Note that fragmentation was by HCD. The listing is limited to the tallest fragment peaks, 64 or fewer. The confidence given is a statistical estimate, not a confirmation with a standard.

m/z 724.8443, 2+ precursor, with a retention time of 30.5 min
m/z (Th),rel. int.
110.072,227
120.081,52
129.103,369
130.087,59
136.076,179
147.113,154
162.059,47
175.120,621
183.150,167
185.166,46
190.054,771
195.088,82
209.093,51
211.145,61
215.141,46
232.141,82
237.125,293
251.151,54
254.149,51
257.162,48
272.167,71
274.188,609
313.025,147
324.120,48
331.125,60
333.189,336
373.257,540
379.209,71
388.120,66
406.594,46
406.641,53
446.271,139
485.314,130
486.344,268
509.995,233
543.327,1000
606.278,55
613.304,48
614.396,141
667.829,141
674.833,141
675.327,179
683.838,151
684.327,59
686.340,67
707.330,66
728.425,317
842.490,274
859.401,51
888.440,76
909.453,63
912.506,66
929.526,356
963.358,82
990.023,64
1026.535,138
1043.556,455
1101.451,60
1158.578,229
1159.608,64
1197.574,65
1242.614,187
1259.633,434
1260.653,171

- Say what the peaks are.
  y1 +R (175.12), y2 +V (274.19), y3 +V (373.26), y4 +L (486.34), y5 +Q (614.40), y7 +NN (842.49), y8 +S (929.53), y9 +N (1043.56), y10 +D (1158.58), y11 +T (1259.63), b1 +(+42.01)-M(+15.99) (190.05), b8 (963.36), y2-17 (257.16), y8-17 (912.51), y9-17 (1026.54), y11-17 (1242.61), b3-18 (388.12), a1 (162.06), int(TDN) (331.13)

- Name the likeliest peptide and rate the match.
  #1 (+42.01)-M(+15.99)TDNSNNQLVVR, 0.99

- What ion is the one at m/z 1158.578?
  It is y10 at m/z 1158.578: the last 10 residues (DNSNNQLVVR), charge 1+.

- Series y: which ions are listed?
  y1, y2, y3, y4, y5, y7, y8, y9, y10 and y11.

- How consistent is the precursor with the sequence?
  Theoretical m/z = 724.8435, thus error = +1.0 ppm.